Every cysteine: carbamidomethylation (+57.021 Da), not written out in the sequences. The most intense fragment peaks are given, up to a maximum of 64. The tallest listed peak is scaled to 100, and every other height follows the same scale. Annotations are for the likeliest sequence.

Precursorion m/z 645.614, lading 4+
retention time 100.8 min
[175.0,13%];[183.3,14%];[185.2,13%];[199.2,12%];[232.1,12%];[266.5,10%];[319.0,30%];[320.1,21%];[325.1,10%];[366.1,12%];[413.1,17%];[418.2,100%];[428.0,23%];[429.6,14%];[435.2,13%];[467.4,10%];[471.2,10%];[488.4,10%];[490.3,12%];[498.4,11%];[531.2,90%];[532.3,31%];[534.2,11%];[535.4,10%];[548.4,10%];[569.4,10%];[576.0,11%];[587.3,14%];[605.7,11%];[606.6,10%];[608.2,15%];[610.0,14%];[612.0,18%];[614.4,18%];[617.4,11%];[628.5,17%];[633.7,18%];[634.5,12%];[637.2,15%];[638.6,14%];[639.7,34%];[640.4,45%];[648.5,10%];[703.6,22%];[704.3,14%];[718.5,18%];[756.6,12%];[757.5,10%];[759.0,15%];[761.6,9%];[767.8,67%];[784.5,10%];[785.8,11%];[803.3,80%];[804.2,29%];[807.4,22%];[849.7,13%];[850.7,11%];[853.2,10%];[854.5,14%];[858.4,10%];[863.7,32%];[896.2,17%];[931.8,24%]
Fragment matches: 175.0 y(1) | 232.1 y(2) | 319.0 y(3) | 418.2 y(4) | 531.2 y(5) | 854.5 y(8) | 428.0 y(8)++ | 703.6 y(13)++ | 767.8 y(14)++ | 803.3 y(15)++ | 896.2 y(17)++ | 931.8 y(18)++ | 534.2 b(5) | 863.7 b(17)++ | 858.4 b(9)-H2O | 532.3 y(5) M+1
Rank 1: VDGFDLAASVAQARPNLPILIVSGR - 99%
Modified residues: none; Elemental formula: C115H191N33O34; Share of listed intensity explained: 46%; Backbone bonds with an ion: 12 of 24; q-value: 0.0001; Protein match: Response regulator (BK022_14605, A0A1S1P836); Residues: 73-97; Taxon: Methylorubrum extorquens; Residues the ladder does not order: V1-D5, L6-A7, S9-V10, A13-L17, P18-L20

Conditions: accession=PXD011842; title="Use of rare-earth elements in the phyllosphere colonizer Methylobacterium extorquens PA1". Sample: Methylorubrum extorquens PA1. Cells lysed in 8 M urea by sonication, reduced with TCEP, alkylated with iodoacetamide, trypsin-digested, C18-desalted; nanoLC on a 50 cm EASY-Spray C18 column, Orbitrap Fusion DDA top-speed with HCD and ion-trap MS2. Sample conditions: strain: PA1; material: bacterial cells; setting: in planta (Arabidopsis thaliana phyllosphere). The peptides come from proteins digested with trypsin. Fragmentation by HCD; spectra measured on Orbitrap Fusion. Low-resolution MS/MS; allow 0.5 m/z on fragment masses.